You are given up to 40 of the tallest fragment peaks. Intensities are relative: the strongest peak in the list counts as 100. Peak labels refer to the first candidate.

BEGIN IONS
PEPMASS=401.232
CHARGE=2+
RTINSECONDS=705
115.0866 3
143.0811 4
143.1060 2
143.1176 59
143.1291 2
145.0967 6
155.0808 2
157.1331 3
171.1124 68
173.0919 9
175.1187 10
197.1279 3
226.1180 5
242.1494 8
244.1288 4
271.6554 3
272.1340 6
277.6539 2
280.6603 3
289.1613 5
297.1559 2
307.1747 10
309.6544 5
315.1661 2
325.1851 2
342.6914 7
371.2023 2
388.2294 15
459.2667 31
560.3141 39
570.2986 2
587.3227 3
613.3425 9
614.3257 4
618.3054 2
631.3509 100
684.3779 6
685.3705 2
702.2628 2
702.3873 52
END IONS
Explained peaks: 175.1187 y1, 289.1613 y2, 388.2294 y3, 459.2667 y4, 560.3141 y5, 280.6603 y5^2, 631.3509 y6, 702.3873 y7, 171.1124 b2, 242.1494 b3, 272.1340 y2-17, 371.2023 y3-17, 271.6554 y5-18^2, 613.3425 y6-18, 614.3257 y6-17, 307.1747 y6-18^2, 684.3779 y7-18, 342.6914 y7-18^2, 325.1851 b4-18, 143.1176 a2, 115.0866 AA-28 internal, 143.0811 AA internal, 145.0967 AT-28 internal, 155.0808 AT-18 internal, 173.0919 AT internal, 226.1180 AAT-18 internal, 244.1288 AAT internal, 315.1661 AATA internal
Proposed sequence: VAATAVNR - very high
PTMs: none
Molecular formula: C33H60N12O11
Cleavages seen: 7 of 7
From protein: Enoyl reductase (ER) domain-containing protein (AXG93_620s1240, A0A176VRH3)
Location: 54-61
Neutral mass: 800.449 Da

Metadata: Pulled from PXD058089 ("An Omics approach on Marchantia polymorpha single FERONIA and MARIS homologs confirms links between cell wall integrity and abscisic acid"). Sample source (organism): Marchantia polymorpha. Sample conditions: run type: fraction series; material: thallus with rhizoids; pooled conditions: Tak-1, Tak-2, Mpfer-1, Mpmri-1; extract: strong cation exchange fractionation; fraction: SCX fraction 5. The proteins had been digested by trypsin. Acquired on Q Exactive Plus with HCD.